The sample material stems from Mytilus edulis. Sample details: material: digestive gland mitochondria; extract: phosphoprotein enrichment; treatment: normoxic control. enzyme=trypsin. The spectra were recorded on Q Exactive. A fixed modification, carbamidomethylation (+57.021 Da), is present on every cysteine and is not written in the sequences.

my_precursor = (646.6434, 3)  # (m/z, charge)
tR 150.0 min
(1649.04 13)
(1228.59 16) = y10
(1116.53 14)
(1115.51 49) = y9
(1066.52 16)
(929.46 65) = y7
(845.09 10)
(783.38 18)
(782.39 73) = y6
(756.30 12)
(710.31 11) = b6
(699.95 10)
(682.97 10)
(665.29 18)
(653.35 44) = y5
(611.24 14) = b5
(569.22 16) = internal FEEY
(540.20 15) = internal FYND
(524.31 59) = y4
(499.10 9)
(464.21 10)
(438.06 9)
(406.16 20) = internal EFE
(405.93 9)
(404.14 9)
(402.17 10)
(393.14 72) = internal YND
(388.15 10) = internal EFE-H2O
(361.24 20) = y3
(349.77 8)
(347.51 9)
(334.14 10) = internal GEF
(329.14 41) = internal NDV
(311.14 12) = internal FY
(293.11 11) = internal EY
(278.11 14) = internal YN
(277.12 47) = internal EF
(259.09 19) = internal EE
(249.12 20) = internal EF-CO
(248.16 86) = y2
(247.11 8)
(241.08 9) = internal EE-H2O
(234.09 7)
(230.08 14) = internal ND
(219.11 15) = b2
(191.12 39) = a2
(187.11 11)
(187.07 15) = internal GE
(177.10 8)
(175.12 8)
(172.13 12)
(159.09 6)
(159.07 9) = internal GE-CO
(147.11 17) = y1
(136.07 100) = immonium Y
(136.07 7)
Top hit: AFYNDVLGEFEEYITK [near certain]
Formula: C91H128N18O29
Monoisotopic mass: 1936.9095 Da
Explained intensity: 78%
Bond coverage: 11 of 15
Protein: Ornithine aminotransferase (MEDL_41988, A0A8S3T5N3)
Organism: Mytilus edulis
Measured neutral mass: 1936.908 Da